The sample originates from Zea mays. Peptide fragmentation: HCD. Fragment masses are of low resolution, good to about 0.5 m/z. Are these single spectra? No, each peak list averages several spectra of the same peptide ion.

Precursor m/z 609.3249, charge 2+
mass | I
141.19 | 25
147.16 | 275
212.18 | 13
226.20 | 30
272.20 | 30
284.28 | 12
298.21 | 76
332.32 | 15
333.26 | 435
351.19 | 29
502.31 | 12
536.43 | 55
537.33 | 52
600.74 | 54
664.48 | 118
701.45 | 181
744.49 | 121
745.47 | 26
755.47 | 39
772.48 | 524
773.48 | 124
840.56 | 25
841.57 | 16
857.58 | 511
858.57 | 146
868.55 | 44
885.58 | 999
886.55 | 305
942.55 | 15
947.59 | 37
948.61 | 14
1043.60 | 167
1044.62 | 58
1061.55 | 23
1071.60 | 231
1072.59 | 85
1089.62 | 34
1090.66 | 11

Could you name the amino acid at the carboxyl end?
That is lysine (K).

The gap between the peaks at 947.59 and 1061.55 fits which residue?
Observed 113.96, residue mass 114.04, matched to asparagine (N).

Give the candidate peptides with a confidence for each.
RNPADFALWK (confidence 99%)

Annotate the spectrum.
147.16 [y1] | 333.26 [y2] | 351.19 [b3-17] | 664.48 [y5] | 701.45 [b6] | 744.49 [a7] | 755.47 [b7-17] | 772.48 [b7] | 773.48 [b7 13C] | 857.58 [a8] | 868.55 [b8-17] | 885.58 [b8] | 886.55 [b8 13C] | 947.59 [y8] | 948.61 [y8 13C] | 1043.60 [y9-18 or a9] | 1061.55 [y9] | 1071.60 [b9] | 1072.59 [b9 13C]

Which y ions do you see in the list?
y1, y2, y5, y8 and y9.

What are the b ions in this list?
b6, b7, b8 and b9.

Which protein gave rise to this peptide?
Cysteine--tRNA ligase CPS1, chloroplastic/mitochondrial (CPS1, A0A1D6LAG9), residues 240 to 249.

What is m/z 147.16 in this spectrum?
m/z 147.16, ion y1, the last residue (K), charge 1+.